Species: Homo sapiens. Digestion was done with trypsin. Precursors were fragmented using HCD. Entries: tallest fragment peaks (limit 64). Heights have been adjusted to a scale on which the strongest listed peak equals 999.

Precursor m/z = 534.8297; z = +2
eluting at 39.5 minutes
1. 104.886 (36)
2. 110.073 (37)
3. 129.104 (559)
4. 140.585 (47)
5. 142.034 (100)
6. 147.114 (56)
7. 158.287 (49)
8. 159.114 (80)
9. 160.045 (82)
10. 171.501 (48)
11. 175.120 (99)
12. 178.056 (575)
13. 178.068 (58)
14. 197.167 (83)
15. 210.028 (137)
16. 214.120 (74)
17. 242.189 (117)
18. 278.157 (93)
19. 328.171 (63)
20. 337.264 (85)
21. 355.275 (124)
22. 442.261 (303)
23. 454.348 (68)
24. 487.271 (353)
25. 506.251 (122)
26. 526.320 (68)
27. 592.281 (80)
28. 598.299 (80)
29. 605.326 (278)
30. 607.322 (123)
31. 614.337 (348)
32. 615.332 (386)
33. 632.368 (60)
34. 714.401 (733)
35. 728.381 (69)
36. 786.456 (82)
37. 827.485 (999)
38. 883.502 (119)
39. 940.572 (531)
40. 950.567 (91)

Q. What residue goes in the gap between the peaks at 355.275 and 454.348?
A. A difference of 99.073 is observed; it matches valine (V), residue mass 99.068.

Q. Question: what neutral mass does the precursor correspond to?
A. M = (m/z − 1.00728) × 2 = 1067.645 Da.

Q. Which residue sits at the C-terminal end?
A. R, arginine.

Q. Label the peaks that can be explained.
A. {"175.12": "y(1)", "242.19": "b(2)", "337.26": "b(3)-H2O", "355.28": "b(3)", "454.35": "b(4)", "487.27": "y(4)", "526.32": "p-NH3++", "598.30": "y(5)-NH3", "615.33": "y(5)", "714.40": "y(6)", "827.49": "y(7)", "940.57": "y(8)"}

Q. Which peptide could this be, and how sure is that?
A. KLIVQPNTR
Certainty: 0.99
Could also be: none close

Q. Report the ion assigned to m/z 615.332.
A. The signal at m/z 615.332 corresponds to y(5), namely the last 5 residues (QPNTR), charge 1+.